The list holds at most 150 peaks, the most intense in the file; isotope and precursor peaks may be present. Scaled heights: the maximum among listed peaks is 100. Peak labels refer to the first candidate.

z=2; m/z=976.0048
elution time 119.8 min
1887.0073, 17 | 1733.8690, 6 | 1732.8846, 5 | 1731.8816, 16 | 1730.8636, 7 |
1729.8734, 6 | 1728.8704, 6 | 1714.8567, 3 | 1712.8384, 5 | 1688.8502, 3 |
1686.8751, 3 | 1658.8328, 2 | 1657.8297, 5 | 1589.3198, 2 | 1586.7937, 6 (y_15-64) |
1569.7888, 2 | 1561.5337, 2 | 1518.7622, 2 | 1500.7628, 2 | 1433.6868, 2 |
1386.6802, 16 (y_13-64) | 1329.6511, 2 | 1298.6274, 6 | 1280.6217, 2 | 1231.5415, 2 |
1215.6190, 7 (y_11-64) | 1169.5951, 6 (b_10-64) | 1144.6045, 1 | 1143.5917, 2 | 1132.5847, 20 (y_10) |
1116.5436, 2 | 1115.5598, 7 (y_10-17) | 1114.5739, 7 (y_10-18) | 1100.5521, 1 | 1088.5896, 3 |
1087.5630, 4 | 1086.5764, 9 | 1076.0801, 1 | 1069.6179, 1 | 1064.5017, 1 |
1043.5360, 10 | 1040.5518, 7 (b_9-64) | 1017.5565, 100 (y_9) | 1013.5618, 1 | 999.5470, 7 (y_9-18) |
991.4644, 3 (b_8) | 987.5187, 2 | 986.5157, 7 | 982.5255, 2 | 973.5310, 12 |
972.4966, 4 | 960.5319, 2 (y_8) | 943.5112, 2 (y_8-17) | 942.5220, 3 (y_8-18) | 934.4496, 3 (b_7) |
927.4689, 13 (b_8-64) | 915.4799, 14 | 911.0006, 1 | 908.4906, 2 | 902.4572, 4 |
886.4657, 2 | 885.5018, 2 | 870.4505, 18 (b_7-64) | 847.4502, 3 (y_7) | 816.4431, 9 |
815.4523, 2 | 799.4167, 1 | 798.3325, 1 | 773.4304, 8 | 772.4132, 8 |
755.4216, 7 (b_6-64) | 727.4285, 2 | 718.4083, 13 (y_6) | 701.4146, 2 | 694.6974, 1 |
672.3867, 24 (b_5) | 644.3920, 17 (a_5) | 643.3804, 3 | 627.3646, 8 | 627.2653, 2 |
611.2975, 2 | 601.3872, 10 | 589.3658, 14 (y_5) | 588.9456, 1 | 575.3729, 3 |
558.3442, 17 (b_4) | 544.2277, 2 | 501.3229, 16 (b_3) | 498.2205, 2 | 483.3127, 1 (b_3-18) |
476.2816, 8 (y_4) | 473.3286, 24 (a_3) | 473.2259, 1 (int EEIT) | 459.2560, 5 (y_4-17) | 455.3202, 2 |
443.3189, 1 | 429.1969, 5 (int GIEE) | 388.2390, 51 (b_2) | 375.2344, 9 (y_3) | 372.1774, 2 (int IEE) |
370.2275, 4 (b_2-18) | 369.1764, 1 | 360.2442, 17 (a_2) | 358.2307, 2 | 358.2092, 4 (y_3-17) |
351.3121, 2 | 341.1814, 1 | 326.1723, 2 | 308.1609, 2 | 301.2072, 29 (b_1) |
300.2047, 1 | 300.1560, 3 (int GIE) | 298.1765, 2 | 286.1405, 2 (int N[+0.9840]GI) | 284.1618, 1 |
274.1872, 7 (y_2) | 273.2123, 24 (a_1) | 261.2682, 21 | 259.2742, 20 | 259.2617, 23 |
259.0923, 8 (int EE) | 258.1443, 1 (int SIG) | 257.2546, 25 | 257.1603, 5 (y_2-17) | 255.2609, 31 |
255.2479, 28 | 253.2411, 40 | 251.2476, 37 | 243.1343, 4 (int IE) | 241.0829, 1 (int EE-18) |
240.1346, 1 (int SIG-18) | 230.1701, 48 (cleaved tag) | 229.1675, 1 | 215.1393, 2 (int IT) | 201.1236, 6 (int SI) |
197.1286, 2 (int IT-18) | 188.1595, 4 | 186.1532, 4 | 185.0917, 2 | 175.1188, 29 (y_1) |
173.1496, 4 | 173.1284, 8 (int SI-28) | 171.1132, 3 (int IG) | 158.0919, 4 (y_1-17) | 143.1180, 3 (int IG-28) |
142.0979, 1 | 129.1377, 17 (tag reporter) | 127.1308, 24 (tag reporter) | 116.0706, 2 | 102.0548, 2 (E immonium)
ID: [+229.1629]-ASIGNM[+15.9949]N[+0.9840]GIEEITTVR (confidence 0.99)
PTMs: a TMT 6/10/11-plex tag on the N-terminus, oxidation on M6 and deamidation on N7 | Chemical formula: C78[13C]4H140N21[15N]O30S | Mass error: +1.0 ppm | Cleavages seen: 15 of 15 | Species: Mytilus galloprovincialis | Residues whose order the peaks leave open: none

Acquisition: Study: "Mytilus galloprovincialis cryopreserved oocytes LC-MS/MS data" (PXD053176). Material from Mytilus galloprovincialis was analysed. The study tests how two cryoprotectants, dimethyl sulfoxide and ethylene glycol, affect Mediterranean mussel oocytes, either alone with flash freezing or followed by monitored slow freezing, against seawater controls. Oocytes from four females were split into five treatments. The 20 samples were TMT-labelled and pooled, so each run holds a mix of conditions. Recorded for this sample: material: oocytes; multiplexed conditions: seawater control, DMSO 1.5 M, ethylene glycol 1.5 M, each cryoprotectant with flash freezing or monitored slow freezing; fraction: 3. The protease here was trypsin. Analysis was carried out on LTQ Orbitrap Elite.